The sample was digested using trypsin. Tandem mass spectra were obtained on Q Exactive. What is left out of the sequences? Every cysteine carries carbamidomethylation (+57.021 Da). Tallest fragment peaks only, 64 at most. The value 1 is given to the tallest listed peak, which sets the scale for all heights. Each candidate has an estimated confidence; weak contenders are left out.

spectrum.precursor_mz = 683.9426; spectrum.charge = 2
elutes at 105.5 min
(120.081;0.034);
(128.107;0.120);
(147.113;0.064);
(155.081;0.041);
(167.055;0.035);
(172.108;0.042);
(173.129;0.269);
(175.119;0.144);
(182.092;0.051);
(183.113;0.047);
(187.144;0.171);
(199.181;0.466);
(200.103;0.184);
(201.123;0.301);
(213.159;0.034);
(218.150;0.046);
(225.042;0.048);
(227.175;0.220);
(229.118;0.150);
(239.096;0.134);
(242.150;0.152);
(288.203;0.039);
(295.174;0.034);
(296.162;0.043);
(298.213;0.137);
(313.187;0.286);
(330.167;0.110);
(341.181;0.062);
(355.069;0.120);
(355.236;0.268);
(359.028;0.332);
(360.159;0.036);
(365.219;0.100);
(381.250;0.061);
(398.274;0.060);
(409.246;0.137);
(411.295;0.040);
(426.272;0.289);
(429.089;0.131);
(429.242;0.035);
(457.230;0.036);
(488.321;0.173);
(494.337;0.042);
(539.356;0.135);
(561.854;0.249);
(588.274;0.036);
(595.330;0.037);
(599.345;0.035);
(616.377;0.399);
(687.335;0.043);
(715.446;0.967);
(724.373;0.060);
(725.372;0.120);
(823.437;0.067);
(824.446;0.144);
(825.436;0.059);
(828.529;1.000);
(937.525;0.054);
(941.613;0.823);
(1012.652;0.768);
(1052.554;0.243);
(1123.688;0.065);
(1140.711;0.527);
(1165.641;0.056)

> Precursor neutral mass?
The neutral mass is 1365.871 Da, from (m/z − 1.00728) × 2.

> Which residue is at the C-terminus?
Arginine, R.

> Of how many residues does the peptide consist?
Peptide length = 12 residues.

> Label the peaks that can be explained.
175.119 y1 +R | 288.203 y2 +L | 488.321 y4 +SL | 616.377 y5 +Q | 715.446 y6 +V | 828.529 y7 +I | 941.613 y8 +L | 1012.652 y9 +A | 1140.711 y10 +Q | 227.175 b2 +LL | 355.236 b3 +Q | 426.272 b4 +A | 539.356 b5 +L | 599.345 y5-NH3 | 1123.688 y10-NH3 | 561.854 y10-H2O 2+ | 409.246 b4-NH3 | 199.181 a2 | 398.274 a4 | 172.108 int(QA-CO) | 200.103 int(QA) | 213.159 int(IV) | 242.150 int(LQ) | 298.213 int(ALI) | 313.187 int(LQA)

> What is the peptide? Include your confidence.
#1 LLQALIVQSLLR [0.99]
Another precursor seems to contribute: VTIDLVEMVFAK [z=2] - 147.113 y1 | 201.123 b2 | 218.150 y2 | 365.219 y3 | 595.330 y5 | 724.373 y6 | 823.437 y7